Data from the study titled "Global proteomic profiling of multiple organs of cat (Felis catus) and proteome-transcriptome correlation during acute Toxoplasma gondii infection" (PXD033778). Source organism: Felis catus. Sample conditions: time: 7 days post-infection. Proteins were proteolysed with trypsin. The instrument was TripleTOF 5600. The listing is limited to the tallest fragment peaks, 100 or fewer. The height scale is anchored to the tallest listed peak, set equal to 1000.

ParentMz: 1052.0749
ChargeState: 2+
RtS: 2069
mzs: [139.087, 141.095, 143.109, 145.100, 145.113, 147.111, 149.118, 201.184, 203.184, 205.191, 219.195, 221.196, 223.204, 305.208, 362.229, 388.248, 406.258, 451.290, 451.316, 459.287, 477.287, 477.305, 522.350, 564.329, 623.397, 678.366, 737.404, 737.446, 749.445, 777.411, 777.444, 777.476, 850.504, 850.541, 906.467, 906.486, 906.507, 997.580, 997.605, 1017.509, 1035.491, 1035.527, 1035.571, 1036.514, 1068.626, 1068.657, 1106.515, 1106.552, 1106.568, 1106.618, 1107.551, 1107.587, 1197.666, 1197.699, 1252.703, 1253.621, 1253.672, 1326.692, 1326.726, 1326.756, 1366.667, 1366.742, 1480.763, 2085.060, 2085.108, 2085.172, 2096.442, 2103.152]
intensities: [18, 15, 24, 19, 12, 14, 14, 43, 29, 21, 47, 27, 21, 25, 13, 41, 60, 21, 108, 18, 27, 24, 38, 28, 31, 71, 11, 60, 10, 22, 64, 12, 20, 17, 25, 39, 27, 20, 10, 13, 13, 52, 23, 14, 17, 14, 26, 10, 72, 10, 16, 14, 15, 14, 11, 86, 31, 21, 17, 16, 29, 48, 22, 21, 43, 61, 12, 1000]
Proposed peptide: (+304.21)-TASNVEEAFINTAK(+304.21) (firm)
Modifications: an iTRAQ 8-plex tag on the N-terminus and an iTRAQ 8-plex tag on K14 | Intensity explained: 66% | Bonds covered: 13 of 13 | Protein match: RAB2A, member RAS oncogene family (ATP5MC3, A0ABI7WCX2) | Location: 200-213
Fragment annotation: {"b1": 406.258, "y1": 451.316, "b2-H2O": 459.287, "b2": 477.305, "y2": 522.350, "b3": 564.329, "y3": 623.397, "b4": 678.366, "y4": 737.446, "a5": 749.445, "b5": 777.444, "y5": 850.541, "b6": 906.486, "y6": 997.605, "b7-H2O": 1017.509, "b7": 1035.527, "y7": 1068.626, "b8": 1106.568, "y8": 1197.666, "b9": 1253.621, "y9": 1326.726, "b10": 1366.742, "b11": 1480.763, "precursor": 2103.152}